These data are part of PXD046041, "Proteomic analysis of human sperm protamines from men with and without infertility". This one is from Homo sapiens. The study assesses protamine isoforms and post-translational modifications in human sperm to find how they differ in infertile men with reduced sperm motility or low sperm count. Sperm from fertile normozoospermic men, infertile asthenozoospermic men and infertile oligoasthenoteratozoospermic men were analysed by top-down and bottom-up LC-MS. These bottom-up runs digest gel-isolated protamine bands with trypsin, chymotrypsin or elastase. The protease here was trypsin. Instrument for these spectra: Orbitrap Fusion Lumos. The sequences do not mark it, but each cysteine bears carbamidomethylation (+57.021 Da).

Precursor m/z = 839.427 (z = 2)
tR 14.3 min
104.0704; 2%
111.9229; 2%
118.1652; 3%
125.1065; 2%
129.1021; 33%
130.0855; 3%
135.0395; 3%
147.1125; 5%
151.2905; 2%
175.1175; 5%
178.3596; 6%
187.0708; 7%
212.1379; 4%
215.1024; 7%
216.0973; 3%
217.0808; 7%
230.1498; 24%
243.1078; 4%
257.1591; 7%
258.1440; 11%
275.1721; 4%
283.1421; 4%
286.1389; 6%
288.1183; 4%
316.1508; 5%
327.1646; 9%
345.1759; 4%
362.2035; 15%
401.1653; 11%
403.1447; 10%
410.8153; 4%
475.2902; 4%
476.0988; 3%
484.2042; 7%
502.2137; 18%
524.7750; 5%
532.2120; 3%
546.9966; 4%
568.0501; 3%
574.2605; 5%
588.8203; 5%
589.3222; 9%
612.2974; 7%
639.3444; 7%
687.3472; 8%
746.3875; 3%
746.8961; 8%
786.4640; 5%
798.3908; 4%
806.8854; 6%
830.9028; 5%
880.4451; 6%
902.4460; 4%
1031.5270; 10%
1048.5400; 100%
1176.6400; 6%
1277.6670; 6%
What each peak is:
mz,ion
129.1021,y1-H2O
130.0855,y1-NH3
147.1125,y1
187.0708,b2
212.1379,internal TK-H2O
215.1024,internal DV
216.0973,internal SQ
217.0808,internal DT
230.1498,internal TK
243.1078,internal QN
257.1591,y2-H2O
258.1440,a3
275.1721,y2
286.1389,b3
316.1508,internal VDT
345.1759,y3-NH3
362.2035,y3
401.1653,b4
475.2902,y4
484.2042,b5-H2O
502.2137,b5
524.7750,y9²⁺
574.2605,internal PAYQN
588.8203,y10²⁺
589.3222,y5
612.2974,b6-H2O
639.3444,y11²⁺
687.3472,internal PAYQNL
746.3875,y13²⁺
798.3908,b8
830.9028,parent-NH3²⁺
880.4451,y7
1031.5270,y9-NH3
1048.5400,y9
1176.6400,y10
1277.6670,y11
Top candidate: ADVDTKPAYQNLSQK (near certain)
Molecular formula: C72H116N20O26 | Calculated monoisotopic mass: 1676.8370 Da | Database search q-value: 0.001 | Protein: Biorientation of chromosomes in cell division protein 1-like 2 (BOD1L2, Q8IYS8) | Location: 61-75 | Measured neutral mass: 1676.839 Da